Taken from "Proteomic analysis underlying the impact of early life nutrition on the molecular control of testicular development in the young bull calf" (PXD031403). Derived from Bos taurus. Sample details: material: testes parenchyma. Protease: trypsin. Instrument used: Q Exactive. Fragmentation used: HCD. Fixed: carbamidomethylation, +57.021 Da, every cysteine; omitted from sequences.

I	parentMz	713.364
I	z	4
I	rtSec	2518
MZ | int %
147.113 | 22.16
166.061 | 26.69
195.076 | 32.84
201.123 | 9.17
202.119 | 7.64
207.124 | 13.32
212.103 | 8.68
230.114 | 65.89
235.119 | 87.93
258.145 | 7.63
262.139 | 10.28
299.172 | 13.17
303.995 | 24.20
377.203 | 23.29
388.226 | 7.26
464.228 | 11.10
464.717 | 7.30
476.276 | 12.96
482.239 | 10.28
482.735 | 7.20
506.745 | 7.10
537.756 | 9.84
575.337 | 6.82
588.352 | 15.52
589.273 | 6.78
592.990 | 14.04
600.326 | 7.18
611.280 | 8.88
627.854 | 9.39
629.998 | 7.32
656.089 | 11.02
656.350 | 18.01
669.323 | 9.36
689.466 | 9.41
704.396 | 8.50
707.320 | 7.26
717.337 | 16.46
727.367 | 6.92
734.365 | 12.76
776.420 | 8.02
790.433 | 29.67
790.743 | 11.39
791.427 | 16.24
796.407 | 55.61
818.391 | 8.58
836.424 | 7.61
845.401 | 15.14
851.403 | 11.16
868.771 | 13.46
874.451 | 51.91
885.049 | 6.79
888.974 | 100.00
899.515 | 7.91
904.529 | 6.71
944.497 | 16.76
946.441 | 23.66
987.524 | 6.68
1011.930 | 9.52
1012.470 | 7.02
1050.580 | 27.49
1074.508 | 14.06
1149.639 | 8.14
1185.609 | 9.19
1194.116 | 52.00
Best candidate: TQPHPGAEQQPQQHHVFISQVVTEK
Match confidence: 99%
Chemical formula: C125H192N38O39 | Monoisotopic mass: 2849.4209 Da | Matched intensity: 69% | Bonds covered: 13 of 24 | Protein match: Protein transport protein Sec31A (SEC31A, A0AAA9SZZ0) | Position in protein: 412-436 | Species: Bos taurus | Neutral mass: 2849.427 Da
Peak identities: 147.113 y1, 377.203 y3, 476.276 y4, 575.337 y5, 790.433 y7, 1050.580 y9, 1149.639 y10, 776.420 y13(2+), 888.974 y15(2+), 592.990 y15(3+), 1194.116 y21(2+), 796.407 y21(3+), 874.451 y23(3+), 656.089 y23(4+), 230.114 b2, 464.228 b4, 818.391 b8, 946.441 b9, 1074.508 b10, 537.756 b10(2+), 851.403 b15(2+), 258.145 y2-18, 944.497 y16-17(2+), 1185.609 y21-17(2+), 212.103 b2-18, 464.717 b9-18(2+), 202.119 a2, 299.172 a3, 201.123 int. IS, 207.124 int. PH-28, 235.119 int. PH, 482.239 int. QQPQ, 589.273 int. PHPGAE, 611.280 int. PGAEQQ, 727.367 int. PQQHHV